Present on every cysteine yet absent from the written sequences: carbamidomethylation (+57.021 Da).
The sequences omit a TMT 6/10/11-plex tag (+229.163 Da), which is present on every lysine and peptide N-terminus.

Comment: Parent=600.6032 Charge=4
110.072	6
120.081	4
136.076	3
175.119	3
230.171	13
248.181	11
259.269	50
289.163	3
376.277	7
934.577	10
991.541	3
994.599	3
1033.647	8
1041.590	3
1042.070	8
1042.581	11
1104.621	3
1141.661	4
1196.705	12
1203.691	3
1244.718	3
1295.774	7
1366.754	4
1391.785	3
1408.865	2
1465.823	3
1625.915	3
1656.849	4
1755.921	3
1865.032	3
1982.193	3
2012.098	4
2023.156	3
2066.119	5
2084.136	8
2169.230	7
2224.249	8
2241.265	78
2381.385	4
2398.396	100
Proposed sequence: FKAEVYVLSKEEGGR (confidence 99%)
Mods: only the fixed ones
Molecular formula: C101[13C]12H182N23[15N]3O30
Monoisotopic mass: 2398.3829 Da
Error: +0.3 ppm
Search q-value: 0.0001
Protein match: Elongation factor Tu (tuf, P33166)
Protein's organism: Bacillus subtilis
Measured neutral mass: 2398.384 Da
Stretches of unproven order: K2-E4, S9-E11
Labelled peaks: 230.171: tag ion; 1196.705: b6; 934.577: b4; 1033.647: b5; 1295.774: b7; 1366.754: y10; 120.081: immonium F; 1465.823: y11; 2023.156: y14; 175.119: y1; 1104.621: y8; 136.076: immonium Y; 991.541: y7; 1982.193: b11; 289.163: y3; 1203.691: y9; 1408.865: b8

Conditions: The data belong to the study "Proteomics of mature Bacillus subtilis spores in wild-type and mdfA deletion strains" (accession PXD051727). The sample under study is from Bacillus subtilis PY79. Experimental condition: strain: PY79; material: mature spores; extract: high pH reversed-phase peptide fraction; fraction: 6. The peptides come from proteins digested with trypsin. What were the spectra measured on? Orbitrap Fusion.